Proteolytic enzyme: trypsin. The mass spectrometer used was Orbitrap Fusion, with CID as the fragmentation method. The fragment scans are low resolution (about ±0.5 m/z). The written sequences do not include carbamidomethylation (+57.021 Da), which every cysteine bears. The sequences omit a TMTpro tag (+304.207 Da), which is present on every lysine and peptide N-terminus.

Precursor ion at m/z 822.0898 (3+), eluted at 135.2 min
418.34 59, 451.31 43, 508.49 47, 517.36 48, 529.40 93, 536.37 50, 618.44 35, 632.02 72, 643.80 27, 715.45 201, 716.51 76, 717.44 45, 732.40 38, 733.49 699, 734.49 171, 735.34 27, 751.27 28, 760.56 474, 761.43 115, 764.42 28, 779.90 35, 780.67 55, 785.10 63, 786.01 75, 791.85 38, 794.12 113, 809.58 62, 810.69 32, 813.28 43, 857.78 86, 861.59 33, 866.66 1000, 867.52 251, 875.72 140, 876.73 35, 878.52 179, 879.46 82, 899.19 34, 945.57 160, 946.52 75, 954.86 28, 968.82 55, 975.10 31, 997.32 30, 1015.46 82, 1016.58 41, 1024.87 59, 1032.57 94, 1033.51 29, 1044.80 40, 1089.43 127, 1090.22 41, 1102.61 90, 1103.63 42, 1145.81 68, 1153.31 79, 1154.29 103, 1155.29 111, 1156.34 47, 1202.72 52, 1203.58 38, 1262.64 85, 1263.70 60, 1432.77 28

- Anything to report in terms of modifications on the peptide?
  No.

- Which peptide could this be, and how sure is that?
  #1 LVTDPDSGLCSHYWGAIIR [99%]

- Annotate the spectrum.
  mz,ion
418.34,b1+
517.36,b2+
529.40,y5+
618.44,b3+
632.02,y10++
715.45,y6+
716.51,y6+ M+1
733.49,b4+
734.49,b4+ M+1
760.56,y13++
794.12,b12++
861.59,y7-NH3+
866.66,y15++
875.72,b13++
878.52,y7+
879.46,y7+ M+1
945.57,b6+
946.52,b6+ M+1
1032.57,b7+ or b16++
1089.43,b17++ or b8+
1102.61,y9+
1103.63,y9+ M+1
1145.81,b18++
1202.72,b9+
1203.58,b9+ M+1
1262.64,y10+
1263.70,y10+ M+1
1432.77,y12+

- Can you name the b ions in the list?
  b1, b2, b3, b4, b6, b9, b12, b13 and b18.